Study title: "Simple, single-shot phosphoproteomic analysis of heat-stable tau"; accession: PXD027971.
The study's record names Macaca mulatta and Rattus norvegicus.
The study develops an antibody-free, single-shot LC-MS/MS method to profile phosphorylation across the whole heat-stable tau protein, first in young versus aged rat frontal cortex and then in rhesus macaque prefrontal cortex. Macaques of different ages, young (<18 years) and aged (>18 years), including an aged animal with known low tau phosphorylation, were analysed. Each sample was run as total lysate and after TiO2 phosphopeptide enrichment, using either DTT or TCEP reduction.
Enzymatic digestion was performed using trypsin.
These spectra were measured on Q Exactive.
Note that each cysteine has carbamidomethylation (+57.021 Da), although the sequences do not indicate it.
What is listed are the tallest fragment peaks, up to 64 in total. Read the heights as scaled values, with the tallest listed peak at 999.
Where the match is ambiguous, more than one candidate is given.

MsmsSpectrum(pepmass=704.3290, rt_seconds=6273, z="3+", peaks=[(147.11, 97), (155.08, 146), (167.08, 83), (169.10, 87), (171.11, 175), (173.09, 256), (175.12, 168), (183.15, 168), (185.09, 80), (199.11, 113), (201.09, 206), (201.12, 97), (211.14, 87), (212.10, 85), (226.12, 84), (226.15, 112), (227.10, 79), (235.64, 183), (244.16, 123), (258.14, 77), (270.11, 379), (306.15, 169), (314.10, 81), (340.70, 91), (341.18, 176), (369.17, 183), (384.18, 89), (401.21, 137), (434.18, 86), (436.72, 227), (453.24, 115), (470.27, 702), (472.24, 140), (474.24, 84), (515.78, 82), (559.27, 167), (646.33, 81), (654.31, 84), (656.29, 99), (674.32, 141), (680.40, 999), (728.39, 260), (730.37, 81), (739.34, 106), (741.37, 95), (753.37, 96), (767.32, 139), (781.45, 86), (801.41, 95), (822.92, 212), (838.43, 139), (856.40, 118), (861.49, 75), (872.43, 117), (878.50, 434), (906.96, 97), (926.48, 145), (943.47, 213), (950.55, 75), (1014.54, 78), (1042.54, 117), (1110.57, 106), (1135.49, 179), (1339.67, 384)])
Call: AES(ph)VPAHPCGFPTPLPPTR - confident, 99%
PTMs: phosphorylation on S3; Formula: C91H140N25O29PS; Theoretical neutral mass: 2109.9707 Da; Mass error: -2.6 ppm; Matched intensity: 55%; Bonds covered: 8 of 18; Precursor neutral mass: 2109.965 Da; Stretches of unproven order: A1-E2, S3-V4, P5-H7, P8-F11, P14-L15, P16-T18
Assigned peaks:
680.40,y_6
470.27,y_4
878.50,y_8
1339.67,y_12
270.11,b_3-H3PO4
173.09,a_2
822.92,y_15²⁺
201.09,b_2
369.17,b_4-H3PO4
235.64,y_4²⁺
1135.49,b_11-H3PO4
171.11,internal PT-CO
306.15,internal PAH
175.12,y_1
183.15,internal PL-CO
674.32,b_7-H3PO4
453.24,y_4-NH3
199.11,internal PT
906.96,y_17-H3PO4²⁺
340.70,y_6²⁺
169.10,internal PA
211.14,internal PL
781.45,y_7